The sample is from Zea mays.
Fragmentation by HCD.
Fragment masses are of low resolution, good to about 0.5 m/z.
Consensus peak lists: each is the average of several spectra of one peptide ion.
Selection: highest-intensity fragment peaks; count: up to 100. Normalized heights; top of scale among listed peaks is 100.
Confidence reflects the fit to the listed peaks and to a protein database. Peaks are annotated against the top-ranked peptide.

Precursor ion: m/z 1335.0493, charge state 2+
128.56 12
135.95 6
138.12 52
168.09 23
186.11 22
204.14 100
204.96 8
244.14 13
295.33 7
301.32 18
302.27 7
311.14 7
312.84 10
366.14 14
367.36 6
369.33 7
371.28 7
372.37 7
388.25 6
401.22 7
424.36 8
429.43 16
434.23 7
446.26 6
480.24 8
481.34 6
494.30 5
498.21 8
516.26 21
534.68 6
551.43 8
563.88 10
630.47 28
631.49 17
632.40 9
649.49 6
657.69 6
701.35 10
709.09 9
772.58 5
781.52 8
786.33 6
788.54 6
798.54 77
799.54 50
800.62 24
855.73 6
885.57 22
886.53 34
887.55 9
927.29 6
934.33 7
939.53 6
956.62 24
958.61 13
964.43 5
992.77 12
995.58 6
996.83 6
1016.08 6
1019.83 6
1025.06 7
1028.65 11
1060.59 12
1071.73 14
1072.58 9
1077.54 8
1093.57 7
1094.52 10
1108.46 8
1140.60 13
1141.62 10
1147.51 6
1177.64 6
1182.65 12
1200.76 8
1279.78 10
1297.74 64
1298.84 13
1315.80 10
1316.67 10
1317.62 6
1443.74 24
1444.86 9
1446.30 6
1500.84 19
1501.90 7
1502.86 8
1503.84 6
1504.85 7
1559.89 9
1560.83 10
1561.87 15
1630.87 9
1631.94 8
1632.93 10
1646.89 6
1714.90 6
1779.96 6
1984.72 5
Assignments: 244.14 (y2), 295.33 (b2), 301.32 (y3), 372.37 (y4), 429.43 (y5), 480.24 (b4), 516.26 (y6), 551.43 (b5), 630.47 (y8), 649.49 (y15-H2O 2+), 701.35 (y9), 781.52 (y10-NH3), 798.54 (y10), 799.54 (y10 iso1), 885.57 (y11), 939.53 (y12-NH3), 956.62 (y12), 1071.73 (y13), 1072.58 (y13 iso1), 1182.65 (y14-H2O), 1200.76 (y14), 1315.80 (y15), 1316.67 (y15 iso1), 1560.83 (y18)
Proposed peptides:
- MYQGAAGPDM[Oxidation]AGGMDQ[Deamidated]DASPAGGSGAGPK | 70%
- MYQGAAGPDMAGGM[Oxidation]DQ[Deamidated]DASPAGGSGAGPK | 25%